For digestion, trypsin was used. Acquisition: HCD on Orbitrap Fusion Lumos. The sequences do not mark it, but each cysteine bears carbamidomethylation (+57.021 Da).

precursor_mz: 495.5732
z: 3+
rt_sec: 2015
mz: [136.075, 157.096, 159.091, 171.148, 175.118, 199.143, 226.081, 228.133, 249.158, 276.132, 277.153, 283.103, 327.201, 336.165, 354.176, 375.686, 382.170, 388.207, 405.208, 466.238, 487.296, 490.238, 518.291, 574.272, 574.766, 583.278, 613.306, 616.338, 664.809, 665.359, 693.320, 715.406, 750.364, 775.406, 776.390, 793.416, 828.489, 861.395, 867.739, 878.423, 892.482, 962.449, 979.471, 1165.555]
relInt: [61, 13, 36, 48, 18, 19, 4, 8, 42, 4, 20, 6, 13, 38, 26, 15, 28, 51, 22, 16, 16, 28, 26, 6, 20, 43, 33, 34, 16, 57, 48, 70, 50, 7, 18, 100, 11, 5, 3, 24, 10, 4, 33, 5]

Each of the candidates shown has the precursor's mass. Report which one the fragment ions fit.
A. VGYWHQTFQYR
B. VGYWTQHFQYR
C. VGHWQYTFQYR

Answer: B (VGYWTQHFQYR). Ion types: b and y; matched: 11 for A, 14 for B and 7 for C.

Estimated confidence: confident, 99%
Assigned peaks: y1 at 175.118 | y3 at 466.238 | y4 at 613.306 | y5 at 750.364 | y5 2+ at 375.686 | y6 at 878.423 | y7 at 979.471 | y7 2+ at 490.238 | y8 at 1165.555 | y8 2+ at 583.278 | y9 2+ at 664.809 | y10 2+ at 693.320 | b2 at 157.096 | b9 2+ at 574.272 | y6-NH3 at 861.395 | y7-NH3 at 962.449 | y8-NH3 2+ at 574.766 | int(FQ) at 276.132 | imm(Y) at 136.075 | imm(W) at 159.091
Another precursor seems to contribute: VVQFLTER (2+), giving b2 at 199.143 | b3 at 327.201 | y3 at 405.208 | y4 at 518.291 | y5 at 665.359 | y6 at 793.416 | y7 at 892.482